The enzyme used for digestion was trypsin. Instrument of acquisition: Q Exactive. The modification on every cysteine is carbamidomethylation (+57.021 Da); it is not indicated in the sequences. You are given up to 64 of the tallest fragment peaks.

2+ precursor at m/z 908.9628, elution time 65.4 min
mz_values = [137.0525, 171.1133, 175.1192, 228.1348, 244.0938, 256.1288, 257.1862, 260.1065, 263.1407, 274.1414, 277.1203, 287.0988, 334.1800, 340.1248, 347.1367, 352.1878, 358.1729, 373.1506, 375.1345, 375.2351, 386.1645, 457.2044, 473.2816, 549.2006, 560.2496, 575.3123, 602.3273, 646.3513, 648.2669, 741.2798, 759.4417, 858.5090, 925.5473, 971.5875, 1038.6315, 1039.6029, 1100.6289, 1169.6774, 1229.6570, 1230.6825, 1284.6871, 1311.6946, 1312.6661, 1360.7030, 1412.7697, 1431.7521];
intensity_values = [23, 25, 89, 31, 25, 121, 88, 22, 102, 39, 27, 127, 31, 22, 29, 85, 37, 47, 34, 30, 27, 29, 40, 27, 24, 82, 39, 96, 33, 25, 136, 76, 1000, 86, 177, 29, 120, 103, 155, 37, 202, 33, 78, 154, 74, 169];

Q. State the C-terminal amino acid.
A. It is arginine (R).

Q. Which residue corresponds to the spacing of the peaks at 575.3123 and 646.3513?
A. For a gap of 71.0390, the match is alanine (A), with residue mass 71.0371.

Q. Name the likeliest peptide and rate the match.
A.
* GGGDVAMEELVLAAETVR - 0.99

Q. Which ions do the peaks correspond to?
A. y1 = 175.1192, b4 = 287.0988, a5 = 358.1729, y3 = 375.2351, b5 = 386.1645, b6 = 457.2044, y5 = 575.3123, y6 = 646.3513, y7 = 759.4417, y8 = 858.5090, y9 = 971.5875, y10 = 1100.6289, y12 = 1360.7030, y13 = 1431.7521
Probable co-eluting peptide: VSSMQDMIPLLEQVAR [z=2] - b3 = 274.1414, y4 = 473.2816, y5 = 602.3273, b6 = 648.2669, y8 = 925.5473, y9 = 1038.6315, y10 = 1169.6774